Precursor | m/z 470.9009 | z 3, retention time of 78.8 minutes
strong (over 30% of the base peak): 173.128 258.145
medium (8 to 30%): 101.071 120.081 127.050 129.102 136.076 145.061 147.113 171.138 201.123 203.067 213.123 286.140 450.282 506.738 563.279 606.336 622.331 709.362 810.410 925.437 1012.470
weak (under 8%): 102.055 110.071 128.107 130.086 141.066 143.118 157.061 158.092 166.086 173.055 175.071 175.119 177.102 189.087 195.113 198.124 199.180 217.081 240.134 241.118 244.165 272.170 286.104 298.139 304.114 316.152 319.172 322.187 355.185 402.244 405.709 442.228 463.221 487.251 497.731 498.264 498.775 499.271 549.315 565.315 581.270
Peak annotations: 258.145 [a2] | 173.128 [internal IS-CO] | 120.081 [immonium F] | 450.282 [y3] | 709.362 [y6] | 129.102 [y1-H2O] | 1012.470 [y9] | 201.123 [internal IS] | 145.061 [a1] | 506.738 [y9++] | 622.331 [y5] | 286.140 [b2] | 810.410 [y7] | 147.113 [y1] | 563.279 [y10++] | 925.437 [y8] | 203.067 [internal SD] | 405.709 [y7++] | 130.086 [y1-NH3] | 189.087 [internal TS] | 175.071 [internal SD-CO] | 463.221 [y8++] | 497.731 [y9-H2O++] | 304.114 [internal SDT] | 565.315 [y4] | 355.185 [y6++] | 173.055 [b1] | 217.081 [internal DT] | 286.104 [internal SDT-H2O] | 298.139 [internal ISD-H2O] | 316.152 [internal ISD]
Top candidate: (+57.02)-DIISDTSGDFRK 85%
PTMs: carbamidomethylation on the N-terminus
Monoisotopic mass: 1409.6787 Da
Intensity explained: 67%
Bonds covered: 10 of 11
Order not shown by the fragments: F10-R11

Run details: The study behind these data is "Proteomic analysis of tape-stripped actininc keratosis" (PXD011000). Organism: Homo sapiens. The sample: material: skin stratum corneum (tape strip); clinical group: actinic keratosis lesion. Proteolysis: trypsin. Precursors were fragmented using HCD; instrument: Q Exactive.